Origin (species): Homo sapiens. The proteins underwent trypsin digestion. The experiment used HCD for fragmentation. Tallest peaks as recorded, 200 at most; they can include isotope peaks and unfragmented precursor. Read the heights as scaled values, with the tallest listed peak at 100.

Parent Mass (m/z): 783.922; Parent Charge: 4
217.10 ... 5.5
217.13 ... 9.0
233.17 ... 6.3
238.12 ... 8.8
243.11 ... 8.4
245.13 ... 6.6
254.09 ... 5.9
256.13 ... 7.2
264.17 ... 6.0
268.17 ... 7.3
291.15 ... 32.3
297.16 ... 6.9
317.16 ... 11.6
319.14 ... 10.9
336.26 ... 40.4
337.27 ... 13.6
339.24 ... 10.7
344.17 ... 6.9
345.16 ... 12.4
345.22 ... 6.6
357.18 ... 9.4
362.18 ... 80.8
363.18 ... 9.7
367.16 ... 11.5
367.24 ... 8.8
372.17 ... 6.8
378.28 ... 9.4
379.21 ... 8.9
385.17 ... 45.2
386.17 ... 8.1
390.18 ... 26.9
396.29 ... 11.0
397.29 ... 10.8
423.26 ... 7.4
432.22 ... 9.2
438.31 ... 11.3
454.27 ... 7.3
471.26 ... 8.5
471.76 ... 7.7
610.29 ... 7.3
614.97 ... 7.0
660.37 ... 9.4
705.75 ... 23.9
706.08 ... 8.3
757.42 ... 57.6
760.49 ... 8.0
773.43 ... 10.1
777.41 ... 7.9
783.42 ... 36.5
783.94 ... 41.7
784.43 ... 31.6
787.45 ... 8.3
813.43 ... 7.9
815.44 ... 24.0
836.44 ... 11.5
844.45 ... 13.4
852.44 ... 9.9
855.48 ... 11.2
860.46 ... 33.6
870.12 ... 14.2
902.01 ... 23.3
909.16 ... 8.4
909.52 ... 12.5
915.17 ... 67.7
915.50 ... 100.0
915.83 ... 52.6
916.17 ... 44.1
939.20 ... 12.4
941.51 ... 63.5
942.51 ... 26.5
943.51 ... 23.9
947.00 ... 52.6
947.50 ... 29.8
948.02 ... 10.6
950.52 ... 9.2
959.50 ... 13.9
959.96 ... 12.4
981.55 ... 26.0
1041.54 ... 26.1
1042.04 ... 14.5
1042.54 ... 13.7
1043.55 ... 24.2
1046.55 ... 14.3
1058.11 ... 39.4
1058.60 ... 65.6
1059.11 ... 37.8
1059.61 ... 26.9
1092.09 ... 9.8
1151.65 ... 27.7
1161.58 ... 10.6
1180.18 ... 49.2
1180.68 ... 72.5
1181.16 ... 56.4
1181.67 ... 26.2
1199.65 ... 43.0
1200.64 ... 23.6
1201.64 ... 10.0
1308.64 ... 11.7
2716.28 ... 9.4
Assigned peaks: 660.37 = y(7); 757.42 = y(8) +P; 379.21 = y(8)^2+; 844.45 = y(9) +S; 941.51 = y(10) +P; 471.26 = y(10)^2+; 1151.65 = y(12) +PL; 1058.11 = y(21)^2+; 705.75 = y(21)^3+; 1180.18 = y(23)^2+ +PF; 915.17 = y(27)^3+; 319.14 = b(4); 390.18 = b(5) +A; 372.17 = b(5)-18; 947.00 = b(19)-18^2+; 291.15 = a(4); 362.18 = a(5); 238.12 = internal PGT-18; 256.13 = internal PGT; 268.17 = internal PGL; 385.17 = internal PGTE; 363.18 = a(5) isotope; 386.17 = internal PGTE isotope; 471.76 = y(10)^2+ isotope; 706.08 = y(21)^3+ isotope; 915.50 = y(27)^3+ isotope; 942.51 = y(10) isotope; 943.51 = y(10) 2nd isotope; 947.50 = b(19)-18^2+ isotope; 1058.60 = y(21)^2+ isotope; 1059.11 = y(21)^2+ 2nd isotope; 1059.61 = y(21)^2+ 3rd isotope; 1180.68 = y(23)^2+ isotope
Rank 1: GGGFAPGTEPFPGLFPRKPAPLPSPGLNSAAK
Reliability: probable
Could also be: none close
Modified residues: none
Molecular formula: C146H222N38O39
Intensity explained: 51%
Cleavages seen: 9 of 31
Protein's organism: Homo sapiens
Precursor neutral mass: 3131.659 Da